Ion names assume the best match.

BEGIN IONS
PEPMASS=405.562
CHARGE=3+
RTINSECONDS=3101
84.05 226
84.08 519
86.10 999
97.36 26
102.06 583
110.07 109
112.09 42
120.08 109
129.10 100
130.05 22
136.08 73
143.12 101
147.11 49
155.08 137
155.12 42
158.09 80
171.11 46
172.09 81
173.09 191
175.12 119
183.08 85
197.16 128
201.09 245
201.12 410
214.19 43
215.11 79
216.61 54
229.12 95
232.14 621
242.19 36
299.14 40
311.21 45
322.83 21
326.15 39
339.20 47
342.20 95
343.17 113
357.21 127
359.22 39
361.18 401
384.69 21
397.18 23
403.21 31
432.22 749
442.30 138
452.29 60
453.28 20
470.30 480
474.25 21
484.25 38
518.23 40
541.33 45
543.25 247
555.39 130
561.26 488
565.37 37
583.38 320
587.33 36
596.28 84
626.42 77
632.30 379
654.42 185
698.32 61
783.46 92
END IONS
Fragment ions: 84.05 imm(E-H2O); 84.08 imm(K-NH3); 86.10 imm(L/I); 102.06 imm(E); 112.09 imm(R-NH3); 158.09 y1-NH3; 172.09 y3-H2O++; 173.09 internal AE-CO; 175.12 y1; 183.08 internal AE-H2O; 201.09 internal AE; 201.12 internal LD-CO; 214.19 a2; 215.11 y2-NH3; 216.61 y4++; 229.12 internal LD; 232.14 y2; 242.19 b2; 339.20 b3-H2O; 342.20 internal LDL; 343.17 y3-H2O; 357.21 b3; 361.18 y3; 432.22 y4; 442.30 a4; 452.29 b4-H2O; 470.30 b4; 543.25 y5-H2O; 555.39 a5; 561.26 y5; 565.37 b5-H2O; 583.38 b5; 626.42 a6; 632.30 y6; 654.42 b6; 783.46 b7
Proposed sequence: KLDLLAEAEGR [confident, 99%]
PTMs: none
Calculated monoisotopic mass: 1213.6667 Da
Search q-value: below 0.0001
Protein match: Band 7 protein (Pden_4673, A1BB40)
Measured neutral mass: 1213.664 Da
Residues the ladder does not order: K1-L2

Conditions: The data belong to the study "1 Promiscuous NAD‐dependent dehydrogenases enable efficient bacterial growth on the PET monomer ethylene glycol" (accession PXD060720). Sampled organism(s): Paracoccus denitrificans SD1. Conditions of this sample: material: cells. The protease here was trypsin. Fragmentation was carried out by HCD, with Orbitrap Exploris 480 as the instrument.